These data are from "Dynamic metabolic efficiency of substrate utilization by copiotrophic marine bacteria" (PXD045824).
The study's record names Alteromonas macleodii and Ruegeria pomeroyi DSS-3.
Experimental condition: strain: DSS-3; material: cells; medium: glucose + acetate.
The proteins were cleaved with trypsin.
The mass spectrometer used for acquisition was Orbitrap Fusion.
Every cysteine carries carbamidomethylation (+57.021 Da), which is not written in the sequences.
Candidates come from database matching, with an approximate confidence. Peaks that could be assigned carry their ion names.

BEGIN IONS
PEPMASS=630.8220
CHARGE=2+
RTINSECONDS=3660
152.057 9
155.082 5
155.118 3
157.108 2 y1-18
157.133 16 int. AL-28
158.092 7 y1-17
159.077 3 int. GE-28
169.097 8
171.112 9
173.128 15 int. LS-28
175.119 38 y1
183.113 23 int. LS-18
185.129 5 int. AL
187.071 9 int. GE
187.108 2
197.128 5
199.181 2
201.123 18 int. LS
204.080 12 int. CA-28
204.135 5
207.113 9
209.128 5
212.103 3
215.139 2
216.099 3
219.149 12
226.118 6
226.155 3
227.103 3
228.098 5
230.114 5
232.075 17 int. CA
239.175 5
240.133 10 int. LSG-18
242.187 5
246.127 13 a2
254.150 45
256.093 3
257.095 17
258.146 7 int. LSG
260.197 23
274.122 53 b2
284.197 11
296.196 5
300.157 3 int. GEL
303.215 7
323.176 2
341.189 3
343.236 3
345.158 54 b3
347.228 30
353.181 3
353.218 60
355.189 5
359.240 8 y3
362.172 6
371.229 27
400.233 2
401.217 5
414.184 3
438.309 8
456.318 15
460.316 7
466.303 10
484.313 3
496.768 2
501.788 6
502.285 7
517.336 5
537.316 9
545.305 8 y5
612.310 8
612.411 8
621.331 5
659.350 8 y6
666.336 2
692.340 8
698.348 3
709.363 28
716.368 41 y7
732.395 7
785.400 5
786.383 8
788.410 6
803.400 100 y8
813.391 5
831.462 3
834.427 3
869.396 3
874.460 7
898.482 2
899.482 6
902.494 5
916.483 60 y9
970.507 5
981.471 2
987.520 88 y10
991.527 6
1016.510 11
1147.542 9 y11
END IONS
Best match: LCALSGNGELAR (99%)
Modifications: only the fixed ones; Elemental formula: C51H89N17O18S; Cleavages seen: 9 of 11; Taxon: Ruegeria pomeroyi; Observed mass: 1259.629 Da